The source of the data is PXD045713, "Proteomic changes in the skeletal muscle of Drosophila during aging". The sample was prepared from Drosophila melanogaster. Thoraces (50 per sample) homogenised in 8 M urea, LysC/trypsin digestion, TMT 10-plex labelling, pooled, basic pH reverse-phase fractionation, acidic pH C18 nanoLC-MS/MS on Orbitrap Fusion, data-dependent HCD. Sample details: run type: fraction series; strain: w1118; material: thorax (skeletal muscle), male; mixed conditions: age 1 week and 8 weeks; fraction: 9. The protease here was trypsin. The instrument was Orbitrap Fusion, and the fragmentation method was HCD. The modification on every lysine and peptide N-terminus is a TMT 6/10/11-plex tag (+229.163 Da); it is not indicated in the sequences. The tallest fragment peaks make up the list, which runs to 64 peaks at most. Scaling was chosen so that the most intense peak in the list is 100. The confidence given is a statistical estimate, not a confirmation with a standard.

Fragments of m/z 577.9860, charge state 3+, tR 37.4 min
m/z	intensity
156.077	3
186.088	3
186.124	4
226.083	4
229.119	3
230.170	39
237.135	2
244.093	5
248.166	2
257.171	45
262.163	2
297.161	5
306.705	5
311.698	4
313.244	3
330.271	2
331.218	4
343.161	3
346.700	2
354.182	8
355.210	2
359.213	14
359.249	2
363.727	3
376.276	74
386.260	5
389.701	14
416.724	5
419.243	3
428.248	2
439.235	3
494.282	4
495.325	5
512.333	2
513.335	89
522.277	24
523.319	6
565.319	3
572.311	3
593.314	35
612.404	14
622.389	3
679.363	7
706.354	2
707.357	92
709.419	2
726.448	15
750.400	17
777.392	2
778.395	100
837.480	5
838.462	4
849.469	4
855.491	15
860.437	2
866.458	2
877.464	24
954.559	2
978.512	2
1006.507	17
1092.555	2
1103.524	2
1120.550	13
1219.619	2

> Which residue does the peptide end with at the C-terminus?
K, lysine.

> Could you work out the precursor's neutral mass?
It comes to 1730.936 Da, via (m/z − 1.00728) × 3.

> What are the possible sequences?
EYANAVENVHK
Reliability: near certain

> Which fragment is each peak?
* 778.40 = b(5)
* 707.36 = b(4)
* 513.34 = y(2)
* 376.28 = y(1)
* 257.17 = y(2)++
* 230.17 = tag ion
* 593.31 = b(3)
* 522.28 = b(2)
* 877.46 = b(6)
* 750.40 = a(5)
* 1006.51 = b(7)
* 855.49 = y(5)
* 726.45 = y(4)
* 359.21 = b(1)
* 612.40 = y(3)
* 1120.55 = b(8)
* 679.36 = a(4)
* 495.33 = y(2)-H2O
* 837.48 = y(5)-H2O
* 306.71 = y(3)++
* 244.09 = internal EN
* 226.08 = internal EN-H2O
* 849.47 = a(6)
* 331.22 = a(1)
* 838.46 = y(5)-NH3
* 494.28 = a(2)
* 565.32 = a(3)
* 419.24 = y(5)-H2O++
* 229.12 = internal VE
* 186.09 = internal AN
* 363.73 = y(4)++
* 572.31 = prec-NH3+++
* 343.16 = internal VEN
* 954.56 = y(6)
* 709.42 = y(4)-NH3
* 428.25 = y(5)++
* 355.21 = y(4)-NH3++
* 860.44 = b(6)-NH3
* 1092.56 = a(8)
* 237.14 = internal VH
* 1219.62 = b(9)
* 978.51 = a(7)
* 1103.52 = b(8)-NH3
* 359.25 = y(1)-NH3